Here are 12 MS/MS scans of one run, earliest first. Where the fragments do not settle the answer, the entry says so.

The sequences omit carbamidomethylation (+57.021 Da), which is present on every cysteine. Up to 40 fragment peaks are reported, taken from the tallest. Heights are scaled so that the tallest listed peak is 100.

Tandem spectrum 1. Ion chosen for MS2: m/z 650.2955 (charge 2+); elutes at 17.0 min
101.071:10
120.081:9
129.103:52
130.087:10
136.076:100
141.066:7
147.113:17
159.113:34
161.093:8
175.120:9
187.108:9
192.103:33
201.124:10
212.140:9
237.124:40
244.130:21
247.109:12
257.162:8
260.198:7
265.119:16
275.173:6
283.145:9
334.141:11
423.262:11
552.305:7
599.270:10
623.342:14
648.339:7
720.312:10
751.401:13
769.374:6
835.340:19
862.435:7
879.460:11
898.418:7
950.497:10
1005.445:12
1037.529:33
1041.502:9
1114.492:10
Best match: AGYGLDECNAAR picked at isotope +3
Reliability: 0.70
Other possibilities: none
Fragment matches: y1 175.120; y6 720.312; y7 835.340; y9 1005.445; a2 101.071; imm Y 136.076

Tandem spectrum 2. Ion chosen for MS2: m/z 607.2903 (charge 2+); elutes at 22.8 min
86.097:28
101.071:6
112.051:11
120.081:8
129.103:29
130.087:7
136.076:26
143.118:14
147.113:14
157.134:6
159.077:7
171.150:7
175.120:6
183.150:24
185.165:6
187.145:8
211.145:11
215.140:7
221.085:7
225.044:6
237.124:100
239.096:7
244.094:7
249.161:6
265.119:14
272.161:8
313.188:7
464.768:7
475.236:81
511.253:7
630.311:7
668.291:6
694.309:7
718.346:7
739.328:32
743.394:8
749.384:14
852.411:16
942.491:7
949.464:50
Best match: TYPLANDYEK
Reliability: 0.75
Other possibilities: none
Fragment matches: y1 147.113; y5 668.291; y6 739.328; y7 852.411; y8 949.464; y8²⁺ 475.236; b2 265.119; y1-H2O 129.103; y1-NH3 130.087; a2 237.124; PL-CO internal 183.150; PL internal 211.145; PLAND internal 511.253; imm L/I 86.097; imm Y 136.076

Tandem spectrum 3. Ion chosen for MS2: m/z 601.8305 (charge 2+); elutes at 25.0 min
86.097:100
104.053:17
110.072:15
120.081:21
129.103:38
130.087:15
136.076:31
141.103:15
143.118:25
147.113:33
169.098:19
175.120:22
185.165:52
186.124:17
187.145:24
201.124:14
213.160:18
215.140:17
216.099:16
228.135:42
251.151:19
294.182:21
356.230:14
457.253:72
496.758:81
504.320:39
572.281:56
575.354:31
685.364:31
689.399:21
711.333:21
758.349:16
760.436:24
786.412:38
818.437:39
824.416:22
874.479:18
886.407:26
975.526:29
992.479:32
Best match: VGGGINESITVR picked at isotope +1
Reliability: 0.55
Other possibilities: none
Fragment matches: y1 175.120; y5 575.354; y7 818.437; y8-H2O²⁺ 457.253; a2 129.103; a3 186.124; GGI internal 228.135; imm L/I 86.097

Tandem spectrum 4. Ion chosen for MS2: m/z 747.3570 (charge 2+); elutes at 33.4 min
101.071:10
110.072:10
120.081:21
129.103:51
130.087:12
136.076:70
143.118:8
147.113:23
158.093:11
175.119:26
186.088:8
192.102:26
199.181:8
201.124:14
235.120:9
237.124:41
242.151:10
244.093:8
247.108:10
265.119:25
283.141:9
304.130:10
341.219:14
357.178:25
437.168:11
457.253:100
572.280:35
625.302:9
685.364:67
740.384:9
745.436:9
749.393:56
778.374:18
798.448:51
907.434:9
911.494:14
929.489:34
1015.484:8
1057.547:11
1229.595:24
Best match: YTGDQMILDGPQR
Reliability: 0.99
Other possibilities: none
Chemical formula: C63H100N18O22S | Calculated monoisotopic mass: 1492.6980 Da
Fragment matches: y1 175.119; y4 457.253; y5 572.280; y6 685.364; y7 798.448; y8 929.489; y9 1057.547; y11 1229.595; b2 265.119; b4 437.168; y1-NH3 158.093; b2-H2O 247.108; b3-H2O 304.130; a2 237.124; DQ internal 244.093; GPQ internal 283.141; imm Q 101.071; imm Y 136.076

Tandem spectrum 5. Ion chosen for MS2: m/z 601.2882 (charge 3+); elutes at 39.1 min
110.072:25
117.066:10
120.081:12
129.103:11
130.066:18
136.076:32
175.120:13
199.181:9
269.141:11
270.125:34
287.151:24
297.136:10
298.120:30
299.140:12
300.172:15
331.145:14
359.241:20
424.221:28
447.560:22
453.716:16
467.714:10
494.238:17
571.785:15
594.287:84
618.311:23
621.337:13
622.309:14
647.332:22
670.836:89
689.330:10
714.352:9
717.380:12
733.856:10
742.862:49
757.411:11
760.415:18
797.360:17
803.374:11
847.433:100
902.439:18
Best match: QWGSPTTGHPEFDIAR picked at isotope +3
Reliability: 0.85
Other possibilities: none
Chemical formula: C80H115N23O25 | Calculated monoisotopic mass: 1797.8434 Da
Fragment matches: y1 175.120; y3 359.241; y5 621.337; y7 847.433; y7²⁺ 424.221; y10²⁺ 571.785; y11²⁺ 622.309; y12²⁺ 670.836; y13²⁺ 714.352; y14²⁺ 742.862; y14-H2O²⁺ 733.856; b2-H2O 297.136; b2-NH3 298.120; b8-H2O 797.360; b9-H2O²⁺ 467.714; a2 287.151; parent-H2O³⁺ 594.287; PTTGH internal 494.238; imm H 110.072; imm F 120.081

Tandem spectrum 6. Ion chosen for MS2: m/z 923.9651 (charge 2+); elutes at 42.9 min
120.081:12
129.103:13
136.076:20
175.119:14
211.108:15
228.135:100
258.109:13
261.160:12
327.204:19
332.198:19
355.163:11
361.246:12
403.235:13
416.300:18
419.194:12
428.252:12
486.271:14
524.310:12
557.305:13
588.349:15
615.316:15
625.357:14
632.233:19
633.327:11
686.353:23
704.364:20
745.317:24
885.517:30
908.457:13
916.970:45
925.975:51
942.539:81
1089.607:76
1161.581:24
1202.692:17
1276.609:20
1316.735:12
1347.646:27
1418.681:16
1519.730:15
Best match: LNVTAADGTNTYTYTIK picked at isotope +1
Reliability: 0.99
Other possibilities: none
Chemical formula: C81H128N20O29 | Calculated monoisotopic mass: 1844.9156 Da
Fragment matches: y3 361.246; y4 524.310; y5 625.357; y10 1161.581; y11 1276.609; y12 1347.646; y13 1418.681; y14 1519.730; b2 228.135; b3 327.204; b4 428.252; y1-H2O 129.103; b2-NH3 211.108; AAD internal 258.109; imm Y 136.076

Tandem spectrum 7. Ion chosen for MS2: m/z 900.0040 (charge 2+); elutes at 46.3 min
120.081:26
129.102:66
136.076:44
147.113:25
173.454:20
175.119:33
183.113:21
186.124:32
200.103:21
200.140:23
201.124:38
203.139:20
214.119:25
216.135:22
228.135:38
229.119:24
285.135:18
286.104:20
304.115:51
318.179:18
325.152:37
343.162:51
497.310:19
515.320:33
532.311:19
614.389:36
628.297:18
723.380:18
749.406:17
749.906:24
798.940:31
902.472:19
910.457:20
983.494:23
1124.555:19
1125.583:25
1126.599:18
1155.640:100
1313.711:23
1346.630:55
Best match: SKVTVVGAGNVGATAANVIA
Reliability: 0.90
Other possibilities: none
Chemical formula: C77H135N23O26 | Calculated monoisotopic mass: 1797.9949 Da
Fragment matches: y2 203.139; b2 216.135; b5 515.320; b6 614.389; b17²⁺ 749.406; b18²⁺ 798.940; b5-H2O 497.310; b17²⁺ 13C 749.906

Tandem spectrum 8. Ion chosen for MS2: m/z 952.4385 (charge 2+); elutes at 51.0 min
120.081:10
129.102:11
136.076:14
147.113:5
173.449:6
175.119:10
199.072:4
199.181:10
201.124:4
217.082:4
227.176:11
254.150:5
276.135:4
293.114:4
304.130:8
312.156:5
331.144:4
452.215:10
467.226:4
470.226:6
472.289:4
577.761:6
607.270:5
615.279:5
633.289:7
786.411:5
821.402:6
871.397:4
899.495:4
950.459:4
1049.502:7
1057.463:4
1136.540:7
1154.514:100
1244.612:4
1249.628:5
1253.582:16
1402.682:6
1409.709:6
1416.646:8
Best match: DGTSYEISDITLGDSNSK picked at isotope +2
Reliability: 0.85
Other possibilities: none
Chemical formula: C78H124N20O35 | Calculated monoisotopic mass: 1900.8538 Da
Fragment matches: y1 147.113; y6 607.270; y8 821.402; y10 1049.502; y11 1136.540; y12 1249.628; y1-H2O 129.102; imm Y 136.076

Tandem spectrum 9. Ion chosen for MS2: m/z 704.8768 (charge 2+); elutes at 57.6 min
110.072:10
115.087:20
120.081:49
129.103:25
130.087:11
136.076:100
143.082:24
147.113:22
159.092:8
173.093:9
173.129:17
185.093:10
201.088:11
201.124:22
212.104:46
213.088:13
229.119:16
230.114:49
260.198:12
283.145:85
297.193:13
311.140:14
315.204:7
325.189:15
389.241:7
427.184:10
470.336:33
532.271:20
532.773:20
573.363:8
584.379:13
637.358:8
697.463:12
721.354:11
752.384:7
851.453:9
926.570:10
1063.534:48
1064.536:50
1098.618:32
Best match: AASLPDVDFETLK picked at isotope +3
Reliability: 0.90
Other possibilities: none
Chemical formula: C63H100N14O22 | Calculated monoisotopic mass: 1404.7137 Da
Fragment matches: y1 147.113; y2 260.198; y5 637.358; y6 752.384; y7 851.453; y9 1063.534; y9²⁺ 532.271; b2 143.082; b3 230.114; y1-H2O 129.103; y1-NH3 130.087; b3-H2O 212.104; b4-H2O 325.189; a2 115.087; PDVD internal 427.184; imm F 120.081; y9²⁺ 13C 532.773; y9 13C 1064.536

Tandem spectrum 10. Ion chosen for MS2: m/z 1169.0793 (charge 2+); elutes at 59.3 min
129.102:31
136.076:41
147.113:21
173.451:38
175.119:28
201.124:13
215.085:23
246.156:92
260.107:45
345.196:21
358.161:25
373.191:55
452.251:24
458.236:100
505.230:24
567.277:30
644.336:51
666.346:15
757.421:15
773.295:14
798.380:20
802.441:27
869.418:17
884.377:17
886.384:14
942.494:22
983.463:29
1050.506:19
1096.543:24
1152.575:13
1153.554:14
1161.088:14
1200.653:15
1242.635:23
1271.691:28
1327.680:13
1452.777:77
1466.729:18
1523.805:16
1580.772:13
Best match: VDYYGSQAPISNVANISVPDAR picked at isotope +1
Reliability: 0.90
Other possibilities: none
Chemical formula: C102H158N28O35 | Calculated monoisotopic mass: 2335.1444 Da
Fragment matches: y1 175.119; y2 246.156; y4 458.236; y6 644.336; y7 757.421; y9 942.494; y12 1242.635; y14 1452.777; y15 1523.805; b8 884.377; IS internal 201.124; imm Y 136.076

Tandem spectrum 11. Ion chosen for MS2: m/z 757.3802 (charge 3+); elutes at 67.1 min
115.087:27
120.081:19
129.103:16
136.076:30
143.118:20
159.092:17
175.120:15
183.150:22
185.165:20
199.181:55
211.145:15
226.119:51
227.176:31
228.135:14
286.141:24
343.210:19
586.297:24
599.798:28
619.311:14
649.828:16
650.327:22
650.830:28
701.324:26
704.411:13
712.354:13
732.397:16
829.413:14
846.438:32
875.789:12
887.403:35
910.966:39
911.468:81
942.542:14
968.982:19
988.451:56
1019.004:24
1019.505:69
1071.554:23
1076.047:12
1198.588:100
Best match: VGELGYINPQPLTWDNEPAR picked at isotope +1
Reliability: 0.99
Other possibilities: none
Chemical formula: C102H153N27O32 | Calculated monoisotopic mass: 2268.1175 Da
Fragment matches: y1 175.120; y3 343.210; y5 586.297; y6 701.324; y7 887.403; y8 988.451; y10 1198.588; y10²⁺ 599.798; y12²⁺ 712.354; b3 286.141; b6 619.311; b7 732.397; b8 846.438; b10 1071.554; b8-NH3 829.413; a2 129.103; PL-CO internal 183.150; PL internal 211.145; PQ internal 226.119; IN internal 228.135; imm Y 136.076; imm W 159.092

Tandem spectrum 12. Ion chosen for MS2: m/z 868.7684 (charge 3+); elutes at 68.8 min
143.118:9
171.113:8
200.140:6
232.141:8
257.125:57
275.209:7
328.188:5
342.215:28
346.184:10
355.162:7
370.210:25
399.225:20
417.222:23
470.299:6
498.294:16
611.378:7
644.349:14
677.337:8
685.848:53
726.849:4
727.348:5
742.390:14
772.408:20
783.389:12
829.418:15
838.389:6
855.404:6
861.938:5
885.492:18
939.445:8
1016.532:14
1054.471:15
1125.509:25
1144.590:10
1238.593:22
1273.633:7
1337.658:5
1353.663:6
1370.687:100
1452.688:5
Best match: unidentified

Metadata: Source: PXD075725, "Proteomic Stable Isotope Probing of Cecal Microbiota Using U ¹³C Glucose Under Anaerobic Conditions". Proteomic stable isotope probing was used to identify active members of mouse cecal microbiota that assimilate carbon from glucose. Cecal microbiota were incubated anaerobically in deoxygenated M9 medium with 100% U-13C glucose, and proteins were analysed by metaproteomics to measure 13C incorporation. Experimental condition: organism: mouse cecal microbiota; treatment: 100% U-13C glucose labelling; medium: deoxygenated M9 medium with 0.3 g/L sodium thioglycolate; setting: anaerobic incubation. The sample was digested using trypsin. Mass spectrometer Orbitrap Fusion Lumos, fragmentation HCD.